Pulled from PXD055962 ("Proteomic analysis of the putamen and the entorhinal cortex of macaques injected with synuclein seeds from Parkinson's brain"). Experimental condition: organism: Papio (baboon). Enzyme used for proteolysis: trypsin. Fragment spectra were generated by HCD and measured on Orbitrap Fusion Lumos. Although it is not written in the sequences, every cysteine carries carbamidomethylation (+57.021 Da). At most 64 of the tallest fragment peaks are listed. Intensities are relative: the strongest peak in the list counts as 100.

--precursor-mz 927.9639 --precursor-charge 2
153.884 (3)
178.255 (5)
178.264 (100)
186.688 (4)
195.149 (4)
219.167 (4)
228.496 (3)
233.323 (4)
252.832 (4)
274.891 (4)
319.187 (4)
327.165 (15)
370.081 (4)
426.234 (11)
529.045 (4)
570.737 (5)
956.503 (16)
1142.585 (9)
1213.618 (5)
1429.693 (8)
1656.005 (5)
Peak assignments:
327.165,b4
426.234,b5
956.503,y8
1142.585,y9
1213.618,y10
1429.693,y12
Best hit: (+42.01)-AAAAVSEAWPELELAER, 90%
Modified residues: acetylation on the N-terminus | Molecular formula: C82H127N21O28 | Precursor error: -1.5 ppm | Share of listed intensity explained: 29% | Source protein: Leucine rich repeat containing 47 (LRRC47, A0A096N6G3) | Residues: 2-18 | Precursor neutral mass: 1853.913 Da | Order not shown by the fragments: A1-A4, S6-E7, P10-R17